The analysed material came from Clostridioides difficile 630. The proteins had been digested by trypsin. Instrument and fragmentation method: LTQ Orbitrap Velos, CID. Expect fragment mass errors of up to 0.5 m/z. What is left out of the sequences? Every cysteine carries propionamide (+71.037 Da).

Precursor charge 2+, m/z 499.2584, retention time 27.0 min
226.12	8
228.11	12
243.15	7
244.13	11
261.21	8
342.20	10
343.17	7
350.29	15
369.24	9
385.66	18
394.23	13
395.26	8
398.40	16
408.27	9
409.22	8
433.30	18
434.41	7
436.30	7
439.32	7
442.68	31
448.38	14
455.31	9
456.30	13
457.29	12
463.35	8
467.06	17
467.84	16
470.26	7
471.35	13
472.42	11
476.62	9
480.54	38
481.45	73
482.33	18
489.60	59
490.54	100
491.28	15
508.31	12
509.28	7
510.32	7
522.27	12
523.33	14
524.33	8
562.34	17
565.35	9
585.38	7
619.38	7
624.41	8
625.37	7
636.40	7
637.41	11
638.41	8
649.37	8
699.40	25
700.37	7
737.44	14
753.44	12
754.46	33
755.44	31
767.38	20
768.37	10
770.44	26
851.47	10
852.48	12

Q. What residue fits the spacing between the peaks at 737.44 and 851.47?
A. The step is 114.03; asparagine (N) has residue mass 114.04 and matches it.

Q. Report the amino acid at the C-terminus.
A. K (lysine).

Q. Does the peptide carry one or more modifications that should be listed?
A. No.

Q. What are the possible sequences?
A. LNAHETANK
How sure: 0.99
Competing matches: -

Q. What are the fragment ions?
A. b2 (228.11) | y2-H2O (243.15) | y2 (261.21) | y6 2+ (350.29) | a4 (408.27) | y4 (433.30) | y4 iso1 (434.41) | b4 (436.30) | y8 2+ (442.68) | p-H2O 2+ (490.54) | y5 (562.34) | b5 (565.35) | b6-NH3 (649.37) | y6 (699.40) | y6 iso1 (700.37) | b7 (737.44) | y7-NH3 (753.44) | y7 (770.44) | b8 (851.47)

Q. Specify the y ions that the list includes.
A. y2, y4, y5, y6, y7 and y8.

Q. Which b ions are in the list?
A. b2, b4, b5, b7 and b8.

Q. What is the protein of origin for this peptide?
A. Isoleucine--tRNA ligase (ileS, Q182V2), residues 891 to 899.

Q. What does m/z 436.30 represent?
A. Peak at m/z 436.30, assigned b4: the first 4 residues (LNAH), charge 1+.